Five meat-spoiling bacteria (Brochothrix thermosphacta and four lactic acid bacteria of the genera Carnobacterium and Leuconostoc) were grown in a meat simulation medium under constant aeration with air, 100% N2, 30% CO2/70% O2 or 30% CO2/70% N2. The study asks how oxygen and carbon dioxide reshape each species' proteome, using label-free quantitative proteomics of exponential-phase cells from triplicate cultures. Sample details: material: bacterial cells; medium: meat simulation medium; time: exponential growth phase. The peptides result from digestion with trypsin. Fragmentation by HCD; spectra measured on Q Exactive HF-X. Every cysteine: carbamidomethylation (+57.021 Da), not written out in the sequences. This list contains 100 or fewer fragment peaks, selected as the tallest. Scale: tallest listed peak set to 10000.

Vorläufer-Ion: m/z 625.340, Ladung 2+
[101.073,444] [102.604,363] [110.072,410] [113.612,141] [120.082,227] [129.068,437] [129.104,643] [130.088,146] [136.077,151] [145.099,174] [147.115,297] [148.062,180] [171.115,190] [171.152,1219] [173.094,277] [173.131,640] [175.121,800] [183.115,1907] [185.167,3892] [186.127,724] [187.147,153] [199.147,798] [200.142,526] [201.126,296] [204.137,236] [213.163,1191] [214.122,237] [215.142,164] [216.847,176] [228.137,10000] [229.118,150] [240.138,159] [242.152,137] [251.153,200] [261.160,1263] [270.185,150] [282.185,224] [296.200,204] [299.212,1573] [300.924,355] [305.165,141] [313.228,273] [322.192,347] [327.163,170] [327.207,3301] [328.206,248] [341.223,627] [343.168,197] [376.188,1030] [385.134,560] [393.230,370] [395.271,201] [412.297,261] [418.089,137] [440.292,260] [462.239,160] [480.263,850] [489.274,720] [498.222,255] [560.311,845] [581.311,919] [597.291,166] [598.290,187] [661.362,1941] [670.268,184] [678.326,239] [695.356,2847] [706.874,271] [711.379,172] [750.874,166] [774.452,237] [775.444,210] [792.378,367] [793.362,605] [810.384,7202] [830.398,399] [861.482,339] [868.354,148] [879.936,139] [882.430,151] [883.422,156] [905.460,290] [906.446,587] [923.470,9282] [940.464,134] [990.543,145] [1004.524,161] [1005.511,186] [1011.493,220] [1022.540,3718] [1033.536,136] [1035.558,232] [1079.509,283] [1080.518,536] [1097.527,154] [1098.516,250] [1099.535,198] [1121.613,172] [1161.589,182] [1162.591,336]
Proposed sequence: GAVVIDNTSAFR (confidence 99%)
Modifications: none; Intensity explained: 70%; Bond coverage: 10 of 11; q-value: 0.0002; Protein match: Aspartate-semialdehyde dehydrogenase (asd, A0AAW9JXM8); Protein positions: 89-100; Organism: Carnobacterium maltaromaticum; Observed mass: 1248.665 Da; Stretches of unproven order: G1-A2
Peaks accounted for: 175.121 is y1, 322.192 is y2, 393.230 is y3, 480.263 is y4, 581.311 is y5, 695.356 is y6, 810.384 is y7, 923.470 is y8, 462.239 is y8^2, 1022.540 is y9, 1121.613 is y10, 129.068 is b2, 228.137 is b3, 327.207 is b4, 440.292 is b5, 305.165 is y2-NH3, 678.326 is y6-NH3, 792.378 is y7-H2O, 793.362 is y7-NH3, 905.460 is y8-H2O, 906.446 is y8-NH3, 1004.524 is y9-H2O, 1005.511 is y9-NH3, 101.073 is a2, 200.142 is a3, 299.212 is a4, 412.297 is a5, 171.115 is internal AV, 171.152 is internal VV-CO, 185.167 is internal VI-CO, 199.147 is internal VV, 213.163 is internal VI, 270.185 is internal AVV, 343.168 is internal IDN, 120.082 is Imm-F